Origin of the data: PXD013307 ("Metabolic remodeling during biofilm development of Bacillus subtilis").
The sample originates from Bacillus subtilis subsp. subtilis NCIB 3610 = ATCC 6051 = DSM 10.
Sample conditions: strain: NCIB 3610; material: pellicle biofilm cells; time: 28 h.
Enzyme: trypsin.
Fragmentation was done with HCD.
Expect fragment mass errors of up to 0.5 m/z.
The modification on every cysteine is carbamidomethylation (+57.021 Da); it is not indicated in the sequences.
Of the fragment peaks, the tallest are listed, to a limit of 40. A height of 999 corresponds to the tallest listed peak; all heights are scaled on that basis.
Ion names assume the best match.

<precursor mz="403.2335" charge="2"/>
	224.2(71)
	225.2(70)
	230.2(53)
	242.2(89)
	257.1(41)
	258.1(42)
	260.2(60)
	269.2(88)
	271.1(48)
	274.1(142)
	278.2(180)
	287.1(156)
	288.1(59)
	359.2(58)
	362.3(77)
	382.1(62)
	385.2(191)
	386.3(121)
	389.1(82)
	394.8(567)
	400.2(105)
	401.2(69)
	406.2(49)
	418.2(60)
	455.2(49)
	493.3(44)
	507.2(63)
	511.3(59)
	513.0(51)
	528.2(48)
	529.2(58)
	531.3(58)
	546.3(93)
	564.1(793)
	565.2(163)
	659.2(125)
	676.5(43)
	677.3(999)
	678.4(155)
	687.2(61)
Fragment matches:
m/z 278.2: y2
m/z 406.2: y3
m/z 507.2: y4
m/z 564.1: y5
m/z 677.3: y6
m/z 242.2: b2
m/z 400.2: b4
m/z 528.2: b5
m/z 659.2: b6
m/z 260.2: y2-H2O
m/z 389.1: y3-NH3
m/z 546.3: y5-H2O
m/z 224.2: b2-H2O
m/z 382.1: b4-H2O
m/z 511.3: b5-NH3
m/z 271.1: a3
m/z 565.2: y5 isotope
m/z 678.4: y6 isotope
Hits: {"KLGTQMK": 0.99}
PTMs: none
Molecular formula: C34H64N10O10S
Protein match: Carbamoyl phosphate synthase pyrimidine-specific large chain (pyrAB, P25994)
Protein positions: 371-377
Taxon: Bacillus subtilis
Measured neutral mass: 804.452 Da